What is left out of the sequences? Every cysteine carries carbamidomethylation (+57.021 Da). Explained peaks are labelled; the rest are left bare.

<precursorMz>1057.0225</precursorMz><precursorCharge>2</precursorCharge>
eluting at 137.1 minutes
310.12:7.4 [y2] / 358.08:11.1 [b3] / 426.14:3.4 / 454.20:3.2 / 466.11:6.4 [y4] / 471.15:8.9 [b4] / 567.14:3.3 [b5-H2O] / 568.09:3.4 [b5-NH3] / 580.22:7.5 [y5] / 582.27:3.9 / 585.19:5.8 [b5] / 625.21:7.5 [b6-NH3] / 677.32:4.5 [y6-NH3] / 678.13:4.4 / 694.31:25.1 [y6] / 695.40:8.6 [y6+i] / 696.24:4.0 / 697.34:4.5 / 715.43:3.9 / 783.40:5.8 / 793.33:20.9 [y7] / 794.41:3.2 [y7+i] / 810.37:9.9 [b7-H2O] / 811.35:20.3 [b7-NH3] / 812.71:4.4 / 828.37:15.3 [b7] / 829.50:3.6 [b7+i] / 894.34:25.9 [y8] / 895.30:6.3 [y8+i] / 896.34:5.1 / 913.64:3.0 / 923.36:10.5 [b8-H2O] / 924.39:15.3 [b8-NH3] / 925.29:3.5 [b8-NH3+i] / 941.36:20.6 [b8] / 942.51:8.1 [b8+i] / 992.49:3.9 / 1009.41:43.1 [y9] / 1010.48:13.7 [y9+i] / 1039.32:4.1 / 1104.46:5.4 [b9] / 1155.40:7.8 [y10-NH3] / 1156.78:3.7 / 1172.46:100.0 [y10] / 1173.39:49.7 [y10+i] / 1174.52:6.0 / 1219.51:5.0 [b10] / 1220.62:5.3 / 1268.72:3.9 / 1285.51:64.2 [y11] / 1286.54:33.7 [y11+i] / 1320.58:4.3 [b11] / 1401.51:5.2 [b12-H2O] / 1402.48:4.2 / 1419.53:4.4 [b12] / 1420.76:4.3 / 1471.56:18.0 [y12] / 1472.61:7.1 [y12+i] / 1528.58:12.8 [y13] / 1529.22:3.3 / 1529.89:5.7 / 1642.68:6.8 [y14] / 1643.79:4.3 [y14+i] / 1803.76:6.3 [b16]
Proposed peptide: IDELNGWIYDTVNNGVYK
Probability: 0.99
Formula: C96H141N23O31; Error: +6.7 ppm; Backbone bonds with an ion: 13 of 17; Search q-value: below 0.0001; Protein: Glutathionyl-hydroquinone reductase YqjG (yqjG, P42620); Location: 179-196; Observed mass: 2112.030 Da; Order not fixed by the main ion series: I1-E3, G15-V16, Y17-K18

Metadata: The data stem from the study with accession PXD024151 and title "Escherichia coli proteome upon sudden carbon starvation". Organism(s): Escherichia coli. Recorded for this sample: material: cells. Protease used: trypsin. Setup: LTQ Orbitrap Elite, CID. Fragment tolerance: 0.5 m/z.